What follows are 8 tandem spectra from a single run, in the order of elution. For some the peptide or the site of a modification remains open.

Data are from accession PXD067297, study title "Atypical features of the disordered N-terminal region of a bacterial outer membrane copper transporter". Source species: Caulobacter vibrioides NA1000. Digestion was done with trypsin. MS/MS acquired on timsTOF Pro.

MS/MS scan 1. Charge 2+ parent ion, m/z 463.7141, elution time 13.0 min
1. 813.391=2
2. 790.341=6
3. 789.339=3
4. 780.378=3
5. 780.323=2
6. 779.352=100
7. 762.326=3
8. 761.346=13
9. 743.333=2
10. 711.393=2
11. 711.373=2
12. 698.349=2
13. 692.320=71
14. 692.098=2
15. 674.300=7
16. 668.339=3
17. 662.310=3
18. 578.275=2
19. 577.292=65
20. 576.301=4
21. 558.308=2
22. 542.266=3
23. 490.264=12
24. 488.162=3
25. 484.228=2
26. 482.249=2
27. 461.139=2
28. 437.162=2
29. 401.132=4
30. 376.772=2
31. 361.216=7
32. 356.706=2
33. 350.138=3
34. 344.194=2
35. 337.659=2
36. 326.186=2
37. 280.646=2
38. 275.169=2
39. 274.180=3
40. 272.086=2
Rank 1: FSDSQ[Deamidated]SVR
How sure: very likely, 90%
Mass error: -0.5 ppm
Peak labels: 337.659 y6-H2O++; 344.194 y3-NH3; 350.138 b3; 361.216 y3; 437.162 b4; 490.264 y4; 577.292 y5; 674.300 y6-H2O; 692.320 y6; 761.346 y7-H2O; 762.326 y7-NH3; 779.352 y7

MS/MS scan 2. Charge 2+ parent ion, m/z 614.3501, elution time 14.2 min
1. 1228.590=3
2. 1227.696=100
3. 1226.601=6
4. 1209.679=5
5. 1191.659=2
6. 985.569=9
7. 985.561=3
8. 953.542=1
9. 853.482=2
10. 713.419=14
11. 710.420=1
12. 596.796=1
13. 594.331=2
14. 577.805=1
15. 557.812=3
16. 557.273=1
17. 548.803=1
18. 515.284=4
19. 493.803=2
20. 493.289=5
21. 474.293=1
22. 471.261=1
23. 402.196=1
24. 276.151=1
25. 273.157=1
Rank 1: LESGKPAAVVEK
How sure: near certain, 99%
Mass error: -1.1 ppm
Peak labels: 273.157 SGK internal; 402.196 ESGK internal; 474.293 y4; 493.289 y10++; 515.284 b5; 548.803 y11-H2O++; 557.812 y11++; 594.331 b6-H2O; 713.419 y7; 853.482 b9; 985.569 y10; 1227.696 precursor

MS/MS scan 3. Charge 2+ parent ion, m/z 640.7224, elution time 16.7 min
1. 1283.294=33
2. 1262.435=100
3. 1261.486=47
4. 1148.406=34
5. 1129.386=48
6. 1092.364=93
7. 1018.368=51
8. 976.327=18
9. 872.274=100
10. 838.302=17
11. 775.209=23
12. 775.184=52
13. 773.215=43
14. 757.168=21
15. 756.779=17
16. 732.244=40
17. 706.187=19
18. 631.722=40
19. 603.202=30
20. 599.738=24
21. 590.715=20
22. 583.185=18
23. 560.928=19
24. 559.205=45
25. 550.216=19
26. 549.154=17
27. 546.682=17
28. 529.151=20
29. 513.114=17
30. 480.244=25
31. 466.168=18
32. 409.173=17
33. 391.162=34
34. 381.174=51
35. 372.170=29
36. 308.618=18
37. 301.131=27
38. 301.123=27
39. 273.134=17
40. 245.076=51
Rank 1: STGYVDEEDED with a sodium ion in place of a proton (+21.982 Da) (unlocalised)
How sure: toss-up, 40%
Peak labels: 245.076 y2-H2O; 391.162 b4-H2O; 409.173 b4; 631.722 precursor-H2O++; 773.215 y6; 872.274 y7; 1018.368 b9; 1092.364 y9; 1129.386 b10-H2O

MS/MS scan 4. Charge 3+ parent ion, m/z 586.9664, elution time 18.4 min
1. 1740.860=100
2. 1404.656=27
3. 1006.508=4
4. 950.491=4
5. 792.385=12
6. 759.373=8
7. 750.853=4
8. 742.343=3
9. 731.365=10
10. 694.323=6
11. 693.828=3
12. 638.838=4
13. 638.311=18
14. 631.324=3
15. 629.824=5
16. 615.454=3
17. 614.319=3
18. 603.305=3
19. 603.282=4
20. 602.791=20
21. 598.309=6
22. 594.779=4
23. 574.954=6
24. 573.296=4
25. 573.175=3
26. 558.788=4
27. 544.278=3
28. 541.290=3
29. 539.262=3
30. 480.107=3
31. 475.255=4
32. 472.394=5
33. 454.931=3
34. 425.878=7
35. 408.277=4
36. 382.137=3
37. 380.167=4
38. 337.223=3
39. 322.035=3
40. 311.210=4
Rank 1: QLLEAGAHFGHQTH[Carbamidomethyl]R
How sure: long shot, 20%
Could also be: QLLEAGAHFGH[Carbamidomethyl]QTHR, long shot, 15%
The site of the modification is ambiguous.
Peak labels, taking the likeliest candidate: 337.223 b3-H2O; 544.278 y14+++; 598.309 y4; 602.791 y10++; 638.311 y11++; 693.828 y12-H2O++; 694.323 y12-NH3++; 750.853 y13-NH3++; 759.373 y13++; 792.385 y6; 1006.508 b10-H2O; 1404.656 y12

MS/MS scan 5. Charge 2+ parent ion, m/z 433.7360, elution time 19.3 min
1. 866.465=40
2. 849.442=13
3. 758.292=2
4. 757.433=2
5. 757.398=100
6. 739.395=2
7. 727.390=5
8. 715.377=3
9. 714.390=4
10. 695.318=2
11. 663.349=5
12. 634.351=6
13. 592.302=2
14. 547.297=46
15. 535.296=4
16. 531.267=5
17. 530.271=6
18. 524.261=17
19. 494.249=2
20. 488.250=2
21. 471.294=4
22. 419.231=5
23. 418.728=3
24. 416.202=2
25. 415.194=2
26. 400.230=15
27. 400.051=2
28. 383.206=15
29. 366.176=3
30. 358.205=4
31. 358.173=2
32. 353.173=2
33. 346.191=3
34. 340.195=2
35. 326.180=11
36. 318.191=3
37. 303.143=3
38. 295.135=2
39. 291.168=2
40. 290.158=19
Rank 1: HS[Dehydrated]LFGPAR
How sure: toss-up, 40%
Peak labels: 326.180 y3-NH3; 383.206 y4-NH3; 400.230 y4; 524.261 b5; 530.271 y5-NH3; 547.297 y5; 866.465 precursor

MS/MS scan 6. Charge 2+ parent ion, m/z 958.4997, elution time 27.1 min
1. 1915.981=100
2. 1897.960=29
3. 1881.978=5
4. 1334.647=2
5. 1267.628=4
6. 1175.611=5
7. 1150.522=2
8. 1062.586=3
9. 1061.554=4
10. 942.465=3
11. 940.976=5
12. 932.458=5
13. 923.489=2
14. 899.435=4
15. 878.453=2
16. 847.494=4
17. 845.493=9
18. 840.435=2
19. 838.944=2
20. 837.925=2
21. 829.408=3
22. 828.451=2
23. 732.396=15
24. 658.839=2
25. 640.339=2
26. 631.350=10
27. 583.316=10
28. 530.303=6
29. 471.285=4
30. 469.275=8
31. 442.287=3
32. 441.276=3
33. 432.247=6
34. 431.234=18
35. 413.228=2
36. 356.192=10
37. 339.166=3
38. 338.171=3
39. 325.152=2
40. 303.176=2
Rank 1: LQNLNGTNSELTTVQQR
How sure: near certain, 99%
Mass error: +4.7 ppm
Peak labels: 303.176 y2; 339.166 b3-NH3; 356.192 b3; 431.234 y3; 469.275 b4; 530.303 y4; 583.316 b5; 631.350 y5; 640.339 b6; 732.396 y6; 828.451 y7-NH3; 829.408 y15-NH3++; 837.925 y15++; 942.465 b9; 1061.554 y9; 1175.611 y10; 1267.628 b12-H2O; 1915.981 precursor

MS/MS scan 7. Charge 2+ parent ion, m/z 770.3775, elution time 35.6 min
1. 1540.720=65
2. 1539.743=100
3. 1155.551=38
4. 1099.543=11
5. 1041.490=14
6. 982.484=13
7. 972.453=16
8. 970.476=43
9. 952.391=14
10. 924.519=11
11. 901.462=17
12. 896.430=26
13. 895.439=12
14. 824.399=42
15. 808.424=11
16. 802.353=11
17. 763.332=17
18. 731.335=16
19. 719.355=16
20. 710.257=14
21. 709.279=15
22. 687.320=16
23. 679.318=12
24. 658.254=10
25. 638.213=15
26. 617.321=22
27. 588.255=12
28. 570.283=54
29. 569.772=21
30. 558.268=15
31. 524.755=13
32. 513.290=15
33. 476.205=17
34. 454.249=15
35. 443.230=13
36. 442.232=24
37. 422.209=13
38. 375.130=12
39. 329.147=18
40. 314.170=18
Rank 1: ALEAGGAFDGGW[Trp->Kynurenin]VASK
How sure: long shot, 25%
Peak labels: 314.170 b3; 442.232 b5; 569.772 y12-NH3++; 570.283 b7; 970.476 y9; 1041.490 y10; 1155.551 y12; 1539.743 precursor

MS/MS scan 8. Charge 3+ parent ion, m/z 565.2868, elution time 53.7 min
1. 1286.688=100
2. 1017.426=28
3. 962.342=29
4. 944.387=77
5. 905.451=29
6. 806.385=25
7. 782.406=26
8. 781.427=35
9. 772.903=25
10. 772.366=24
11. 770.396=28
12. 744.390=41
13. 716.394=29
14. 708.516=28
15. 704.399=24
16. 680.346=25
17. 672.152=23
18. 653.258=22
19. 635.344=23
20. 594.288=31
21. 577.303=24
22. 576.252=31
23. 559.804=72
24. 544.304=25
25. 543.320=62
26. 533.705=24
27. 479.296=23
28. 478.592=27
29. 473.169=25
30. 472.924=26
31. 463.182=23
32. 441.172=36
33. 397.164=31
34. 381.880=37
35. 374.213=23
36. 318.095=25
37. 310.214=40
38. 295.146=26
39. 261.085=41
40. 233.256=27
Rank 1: MEFPAPVIEIAVEPK, carrying an aluminium ion in place of three protons (+23.958 Da) at an undetermined site
How sure: toss-up, 40%
Peak labels: 310.214 PVI internal; 397.164 y3; 478.592 y13+++; 559.804 y10++; 576.252 b5; 680.346 y6; 772.366 b7; 772.903 y14-H2O++; 905.451 y8-NH3; 1286.688 y12